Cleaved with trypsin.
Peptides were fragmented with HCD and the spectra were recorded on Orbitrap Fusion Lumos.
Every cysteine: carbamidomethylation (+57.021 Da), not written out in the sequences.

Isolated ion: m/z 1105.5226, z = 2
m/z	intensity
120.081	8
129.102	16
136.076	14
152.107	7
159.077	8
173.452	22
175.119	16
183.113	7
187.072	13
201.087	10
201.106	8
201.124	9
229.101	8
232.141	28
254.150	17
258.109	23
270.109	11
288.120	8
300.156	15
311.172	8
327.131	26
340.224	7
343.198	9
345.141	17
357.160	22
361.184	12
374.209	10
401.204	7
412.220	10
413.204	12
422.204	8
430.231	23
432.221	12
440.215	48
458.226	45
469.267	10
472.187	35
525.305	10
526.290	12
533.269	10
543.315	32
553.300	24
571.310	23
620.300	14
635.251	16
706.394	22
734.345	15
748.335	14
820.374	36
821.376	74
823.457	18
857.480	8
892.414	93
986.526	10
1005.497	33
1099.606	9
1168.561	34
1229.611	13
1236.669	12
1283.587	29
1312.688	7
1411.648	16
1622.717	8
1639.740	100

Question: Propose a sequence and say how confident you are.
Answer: LSAEGLPMQDYIASNSTAEGR
Estimated confidence: 0.99

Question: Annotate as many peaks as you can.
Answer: 175.119 = y1, 232.141 = y2, 361.184 = y3, 432.221 = y4, 533.269 = y5, 620.300 = y6, 734.345 = y7, 821.376 = y8, 892.414 = y9, 1005.497 = y10, 1168.561 = y11, 1283.587 = y12, 1411.648 = y13, 1639.740 = y15, 820.374 = y15^2+, 201.124 = b2, 401.204 = b4, 458.226 = b5, 571.310 = b6, 1622.717 = y15-NH3, 183.113 = b2-H2O, 254.150 = b3-H2O, 440.215 = b5-H2O, 553.300 = b6-H2O, 430.231 = a5, 543.315 = a6, 159.077 = int(SA), 187.072 = int(EG), 201.087 = int(AE), 201.106 = int(PM-CO), 229.101 = int(PM), 258.109 = int(AEG), 270.109 = int(SAE-H2O), 288.120 = int(SAE), 300.156 = int(EGL), 345.141 = int(SAEG), 357.160 = int(PMQ), 472.187 = int(PMQD), 635.251 = int(PMQDY), 748.335 = int(PMQDYI), 136.076 = immonium Y

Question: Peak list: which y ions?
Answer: y1, y2, y3, y4, y5, y6, y7, y8, y9, y10, y11, y12, y13 and y15.

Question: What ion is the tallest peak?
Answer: At m/z 1639.740 the ion is y15, which denotes the last 15 residues (PMQDYIASNSTAEGR), charge 1+.